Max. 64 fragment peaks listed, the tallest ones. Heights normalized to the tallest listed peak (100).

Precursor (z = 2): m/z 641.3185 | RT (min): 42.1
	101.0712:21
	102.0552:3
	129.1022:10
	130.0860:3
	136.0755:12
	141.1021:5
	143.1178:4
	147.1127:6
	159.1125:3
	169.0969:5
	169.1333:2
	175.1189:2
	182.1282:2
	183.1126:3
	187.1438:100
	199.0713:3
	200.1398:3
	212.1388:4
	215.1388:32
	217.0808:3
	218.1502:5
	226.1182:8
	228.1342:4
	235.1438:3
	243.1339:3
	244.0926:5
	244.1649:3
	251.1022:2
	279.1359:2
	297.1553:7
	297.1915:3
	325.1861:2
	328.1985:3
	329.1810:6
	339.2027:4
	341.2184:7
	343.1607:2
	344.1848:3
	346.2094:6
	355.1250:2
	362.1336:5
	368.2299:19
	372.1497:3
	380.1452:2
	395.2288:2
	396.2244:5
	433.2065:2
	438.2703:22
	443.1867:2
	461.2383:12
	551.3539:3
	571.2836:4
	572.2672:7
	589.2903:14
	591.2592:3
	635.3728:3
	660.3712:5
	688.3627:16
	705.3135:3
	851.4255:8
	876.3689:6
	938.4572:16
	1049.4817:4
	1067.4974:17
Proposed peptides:
- TLESYVQDQAK (confidence 99%)
PTMs: none; Molecular formula: C55H88N14O21; Calculated mass: 1280.6248 Da; Precursor mass error: -1.9 ppm; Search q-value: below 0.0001; Protein: Eukaryotic translation initiation factor 3 subunit K (eIF3k, Q9W2D9); Residues: 32-42; Measured neutral mass: 1280.622 Da; Order taken from the database: T1-L2
Assigned peaks:
	101.0712:21 [Q immonium]
	102.0552:3 [E immonium]
	129.1022:10 [y1-H2O+]
	130.0860:3 [y1-NH3+]
	136.0755:12 [Y immonium]
	141.1021:5 [?]
	143.1178:4 [?]
	147.1127:6 [y1+]
	159.1125:3 [?]
	169.0969:5 [?]
	169.1333:2 [?]
	175.1189:2 [?]
	182.1282:2 [?]
	183.1126:3 [?]
	187.1438:100 [a2+]
	199.0713:3 [internal ES-H2O]
	200.1398:3 [y2-H2O+]
	212.1388:4 [?]
	215.1388:32 [b2+]
	217.0808:3 [internal ES]
	218.1502:5 [y2+]
	226.1182:8 [?]
	228.1342:4 [internal VQ]
	235.1438:3 [?]
	243.1339:3 [internal LE]
	244.0926:5 [internal QD]
	244.1649:3 [?]
	251.1022:2 [internal SY]
	279.1359:2 [?]
	297.1553:7 [?]
	297.1915:3 [?]
	325.1861:2 [?]
	328.1985:3 [y3-H2O+]
	329.1810:6 [y3-NH3+]
	339.2027:4 [?]
	341.2184:7 [?]
	343.1607:2 [internal VQD]
	344.1848:3 [b3+]
	346.2094:6 [y3+]
	355.1250:2 [?]
	362.1336:5 [internal ESY-H2O]
	368.2299:19 [?]
	372.1497:3 [internal QDQ]
	380.1452:2 [internal ESY]
	395.2288:2 [?]
	396.2244:5 [?]
	433.2065:2 [?]
	438.2703:22 [?]
	443.1867:2 [internal QDQA]
	461.2383:12 [y4+]
	551.3539:3 [?]
	571.2836:4 [y5-H2O+]
	572.2672:7 [y5-NH3+]
	589.2903:14 [y5+]
	591.2592:3 [?]
	635.3728:3 [?]
	660.3712:5 [?]
	688.3627:16 [y6+]
	705.3135:3 [?]
	851.4255:8 [y7+]
	876.3689:6 [?]
	938.4572:16 [y8+]
	1049.4817:4 [y9-H2O+]
	1067.4974:17 [y9+]

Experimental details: The sample was taken from Drosophila melanogaster. The peptides result from digestion with trypsin. Peptides were fragmented with HCD and the spectra were recorded on Q Exactive.